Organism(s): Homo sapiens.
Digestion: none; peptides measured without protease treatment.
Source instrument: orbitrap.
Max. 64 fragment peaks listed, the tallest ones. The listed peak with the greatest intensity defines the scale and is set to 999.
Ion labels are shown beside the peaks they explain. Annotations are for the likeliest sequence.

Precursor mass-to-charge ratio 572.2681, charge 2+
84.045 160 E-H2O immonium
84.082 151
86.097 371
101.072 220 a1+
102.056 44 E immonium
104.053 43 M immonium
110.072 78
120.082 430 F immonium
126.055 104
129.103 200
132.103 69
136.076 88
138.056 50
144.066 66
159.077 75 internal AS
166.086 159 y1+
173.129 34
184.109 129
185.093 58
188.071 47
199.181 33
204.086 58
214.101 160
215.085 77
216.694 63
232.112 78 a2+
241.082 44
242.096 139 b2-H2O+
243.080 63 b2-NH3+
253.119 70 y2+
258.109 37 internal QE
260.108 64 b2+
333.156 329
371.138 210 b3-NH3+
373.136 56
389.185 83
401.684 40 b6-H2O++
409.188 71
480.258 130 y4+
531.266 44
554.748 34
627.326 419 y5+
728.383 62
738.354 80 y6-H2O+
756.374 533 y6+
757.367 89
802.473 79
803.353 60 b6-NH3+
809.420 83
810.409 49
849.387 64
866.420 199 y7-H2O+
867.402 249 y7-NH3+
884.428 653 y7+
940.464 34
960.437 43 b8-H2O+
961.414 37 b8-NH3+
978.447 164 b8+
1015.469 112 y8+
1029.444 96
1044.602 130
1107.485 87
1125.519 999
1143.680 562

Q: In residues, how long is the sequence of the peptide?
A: Residues: 9.

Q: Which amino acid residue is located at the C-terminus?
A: That is phenylalanine (F).

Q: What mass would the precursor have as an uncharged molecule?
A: Subtract 1.00728 from the m/z and multiply the result by 2: 1142.522 Da.

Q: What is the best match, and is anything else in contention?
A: QMQEFRASF
Estimated confidence: 99%

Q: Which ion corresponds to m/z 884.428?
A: The ion y7+ accounts for m/z 884.428: the last 7 residues (QEFRASF), charge 1+.

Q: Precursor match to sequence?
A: We calculate m/z 572.2662, so the error is +3.3 ppm.